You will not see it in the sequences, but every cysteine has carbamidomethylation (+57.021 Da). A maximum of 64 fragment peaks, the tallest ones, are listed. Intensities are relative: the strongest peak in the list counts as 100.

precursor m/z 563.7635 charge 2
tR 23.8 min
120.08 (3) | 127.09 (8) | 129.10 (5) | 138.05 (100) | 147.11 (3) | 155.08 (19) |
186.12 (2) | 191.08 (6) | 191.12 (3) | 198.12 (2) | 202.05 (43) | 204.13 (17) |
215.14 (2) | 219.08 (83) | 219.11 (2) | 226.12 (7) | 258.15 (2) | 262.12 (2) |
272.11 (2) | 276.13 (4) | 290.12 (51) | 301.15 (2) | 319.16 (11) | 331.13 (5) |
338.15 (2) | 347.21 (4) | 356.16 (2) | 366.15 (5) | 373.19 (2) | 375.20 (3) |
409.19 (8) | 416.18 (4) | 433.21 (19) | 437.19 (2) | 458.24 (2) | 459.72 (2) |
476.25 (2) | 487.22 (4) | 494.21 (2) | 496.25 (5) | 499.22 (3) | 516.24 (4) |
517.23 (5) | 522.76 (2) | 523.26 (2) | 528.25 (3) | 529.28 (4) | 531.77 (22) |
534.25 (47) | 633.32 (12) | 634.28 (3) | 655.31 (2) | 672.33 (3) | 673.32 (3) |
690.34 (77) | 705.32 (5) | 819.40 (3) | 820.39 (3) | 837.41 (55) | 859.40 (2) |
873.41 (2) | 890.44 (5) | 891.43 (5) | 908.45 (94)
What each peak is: 120.08 is F immonium; 129.10 is y1-H2O; 147.11 is y1; 155.08 is b2-CH4SO; 186.12 is y2-H2O; 191.08 is a2; 191.12 is int(AF-CO); 204.13 is y2; 219.08 is b2; 219.11 is int(AF); 226.12 is b3-CH4SO; 258.15 is int(GVT); 262.12 is a3; 272.11 is b3-H2O; 276.13 is int(AFG); 290.12 is b3; 301.15 is y3-H2O; 319.16 is y3; 331.13 is int(TND); 366.15 is int(M(+15.99)AF); 373.19 is b4-CH4SO; 375.20 is int(AFGV); 409.19 is a4; 416.18 is y4-NH3; 433.21 is y4; 437.19 is b4; 494.21 is b5; 496.25 is y10-CH4SO 2+; 516.24 is y5-H2O; 517.23 is y5-NH3; 528.25 is y10 2+; 529.28 is b6-CH4SO; 531.77 is parent-CH4SO 2+; 534.25 is y5; 633.32 is y6; 672.33 is y7-H2O; 673.32 is y7-NH3; 690.34 is y7; 819.40 is y8-H2O; 820.39 is y8-NH3; 837.41 is y8; 859.40 is b9-CH4SO; 890.44 is y9-H2O; 891.43 is y9-NH3; 908.45 is y9
Likeliest peptide: AM(+15.99)AFGVTNDGK
Assignment confidence: 99%
Runners-up: none
Mass error: -0.0 ppm | Matched intensity: 77% | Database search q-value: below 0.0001 | Observed mass: 1125.512 Da

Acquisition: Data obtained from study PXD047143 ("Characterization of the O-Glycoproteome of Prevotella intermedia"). The sample was sourced from Prevotella intermedia ATCC 25611 = DSM 20706. Conditions of this sample: strain: ATCC 25611. Digest: trypsin. The instrument used was Orbitrap Fusion Lumos.